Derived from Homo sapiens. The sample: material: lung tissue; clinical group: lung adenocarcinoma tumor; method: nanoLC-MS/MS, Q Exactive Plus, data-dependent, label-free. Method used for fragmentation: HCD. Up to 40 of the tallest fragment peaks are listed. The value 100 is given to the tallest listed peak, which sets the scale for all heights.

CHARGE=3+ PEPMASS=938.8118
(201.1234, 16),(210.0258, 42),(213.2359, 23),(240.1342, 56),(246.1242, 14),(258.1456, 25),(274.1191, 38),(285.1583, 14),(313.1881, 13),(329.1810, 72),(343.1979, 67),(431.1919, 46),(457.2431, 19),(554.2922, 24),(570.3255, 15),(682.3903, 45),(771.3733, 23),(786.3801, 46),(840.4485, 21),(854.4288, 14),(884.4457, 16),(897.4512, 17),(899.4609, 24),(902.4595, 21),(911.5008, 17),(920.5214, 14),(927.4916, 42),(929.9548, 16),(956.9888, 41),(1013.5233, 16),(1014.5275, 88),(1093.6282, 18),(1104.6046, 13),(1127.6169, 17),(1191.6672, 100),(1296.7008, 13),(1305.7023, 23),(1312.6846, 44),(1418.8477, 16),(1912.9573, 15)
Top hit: SWTDVSLLPAFDAVGQLSSGTKPNPQV, probable, 90%
Mods: none
Formula: C126H196N32O41
Intensity explained: 61%
Cleavages seen: 12 of 26
From protein: 2'-5'-oligoadenylate synthase 3 (OAS3, Q9Y6K5)
Protein positions: 539-565
Taxon: Homo sapiens
Peak labels: 1014.5275 y10+, 329.1810 internal-QLS, 343.1979 y3+, 431.1919 internal-PAFD, 682.3903 y6+, 1312.6846 y13+, 927.4916 y9+, 956.9888 y19++, 274.1191 b2+, 554.2922 y5+, 899.4609 y18-H2O++, 771.3733 b7-H2O+, 840.4485 y8+, 902.4595 b8+, 457.2431 y4+, 1127.6169 y11+, 1013.5233 y20++, 884.4457 b8-H2O+, 201.1234 internal-SL, 1912.9573 y19+, 246.1242 a2+, 285.1583 internal-VGQ, 1104.6046 y22-H2O++